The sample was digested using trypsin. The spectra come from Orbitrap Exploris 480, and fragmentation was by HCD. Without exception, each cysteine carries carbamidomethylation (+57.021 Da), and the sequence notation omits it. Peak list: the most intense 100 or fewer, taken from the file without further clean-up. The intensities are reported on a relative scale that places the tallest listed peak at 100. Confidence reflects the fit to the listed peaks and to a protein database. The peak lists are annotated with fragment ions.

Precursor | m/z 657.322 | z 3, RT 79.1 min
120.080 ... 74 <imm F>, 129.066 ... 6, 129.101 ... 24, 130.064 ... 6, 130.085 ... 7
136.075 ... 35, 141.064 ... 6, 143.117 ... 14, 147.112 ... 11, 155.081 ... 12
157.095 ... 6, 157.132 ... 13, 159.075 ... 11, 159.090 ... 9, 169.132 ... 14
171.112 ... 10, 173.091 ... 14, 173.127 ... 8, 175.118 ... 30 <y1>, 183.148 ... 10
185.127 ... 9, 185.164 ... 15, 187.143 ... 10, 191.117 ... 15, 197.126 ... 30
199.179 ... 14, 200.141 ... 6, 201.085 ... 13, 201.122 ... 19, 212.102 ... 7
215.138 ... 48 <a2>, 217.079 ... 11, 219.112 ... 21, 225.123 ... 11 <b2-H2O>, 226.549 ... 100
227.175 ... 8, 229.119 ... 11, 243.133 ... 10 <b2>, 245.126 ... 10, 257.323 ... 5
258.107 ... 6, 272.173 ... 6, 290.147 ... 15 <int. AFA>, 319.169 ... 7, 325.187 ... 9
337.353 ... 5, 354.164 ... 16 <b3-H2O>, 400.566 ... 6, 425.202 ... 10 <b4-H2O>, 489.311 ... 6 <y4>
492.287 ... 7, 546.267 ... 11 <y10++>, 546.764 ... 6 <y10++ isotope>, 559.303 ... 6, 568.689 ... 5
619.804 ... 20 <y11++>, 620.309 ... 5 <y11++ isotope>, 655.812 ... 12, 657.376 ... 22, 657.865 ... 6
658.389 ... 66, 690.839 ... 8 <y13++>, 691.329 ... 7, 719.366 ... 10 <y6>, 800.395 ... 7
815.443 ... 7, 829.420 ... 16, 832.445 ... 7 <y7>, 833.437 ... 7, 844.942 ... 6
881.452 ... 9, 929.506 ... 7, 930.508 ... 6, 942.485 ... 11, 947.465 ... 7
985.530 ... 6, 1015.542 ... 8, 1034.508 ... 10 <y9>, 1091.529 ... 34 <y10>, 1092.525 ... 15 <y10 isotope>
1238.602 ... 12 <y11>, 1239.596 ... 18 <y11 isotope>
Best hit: ELEAFAAFGSDLDDVSKR
P(correct): 0.99
Modified residues: none
Formula: C86H132N22O31
Monoisotopic mass: 1968.9429 Da
Matched intensity: 32%
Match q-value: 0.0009
Order taken from the database: E1-L2, E3-F5, S10-D11, V15-K17